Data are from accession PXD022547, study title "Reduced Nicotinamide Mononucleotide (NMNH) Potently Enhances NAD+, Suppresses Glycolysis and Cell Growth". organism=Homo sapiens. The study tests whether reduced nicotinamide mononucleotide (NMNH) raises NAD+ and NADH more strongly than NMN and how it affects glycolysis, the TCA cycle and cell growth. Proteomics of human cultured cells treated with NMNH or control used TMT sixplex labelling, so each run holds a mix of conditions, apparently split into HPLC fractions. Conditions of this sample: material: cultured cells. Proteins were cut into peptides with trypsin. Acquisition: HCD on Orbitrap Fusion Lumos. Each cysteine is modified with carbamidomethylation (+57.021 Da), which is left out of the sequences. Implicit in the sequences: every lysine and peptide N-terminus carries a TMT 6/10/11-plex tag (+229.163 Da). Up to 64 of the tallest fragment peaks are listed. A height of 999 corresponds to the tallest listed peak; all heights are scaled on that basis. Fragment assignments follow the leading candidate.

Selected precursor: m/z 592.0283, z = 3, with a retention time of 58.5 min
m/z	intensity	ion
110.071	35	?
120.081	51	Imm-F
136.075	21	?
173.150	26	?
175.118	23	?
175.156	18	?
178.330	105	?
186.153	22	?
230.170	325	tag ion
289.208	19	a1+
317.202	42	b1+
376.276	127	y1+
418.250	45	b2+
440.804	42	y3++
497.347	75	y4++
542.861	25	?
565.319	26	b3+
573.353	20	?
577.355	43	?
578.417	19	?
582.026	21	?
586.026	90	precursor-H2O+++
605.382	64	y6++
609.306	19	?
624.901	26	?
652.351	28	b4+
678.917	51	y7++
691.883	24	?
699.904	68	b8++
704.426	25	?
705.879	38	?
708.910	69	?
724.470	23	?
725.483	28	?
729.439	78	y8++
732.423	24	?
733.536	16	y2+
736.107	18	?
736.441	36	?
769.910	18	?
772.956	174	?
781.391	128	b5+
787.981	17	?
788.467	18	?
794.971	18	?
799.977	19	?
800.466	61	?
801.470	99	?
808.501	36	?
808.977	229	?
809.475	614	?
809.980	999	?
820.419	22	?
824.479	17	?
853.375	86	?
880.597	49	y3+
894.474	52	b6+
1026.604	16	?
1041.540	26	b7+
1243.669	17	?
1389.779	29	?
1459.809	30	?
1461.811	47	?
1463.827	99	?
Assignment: STFSEIFKK, 99%
Calculated mass: 1773.0645 Da | Precursor mass error: -0.8 ppm | Intensity explained: 29% | Cleavages seen: 8 of 8 | Organism: Homo sapiens | Observed mass: 1773.063 Da | Order not fixed by the main ion series: none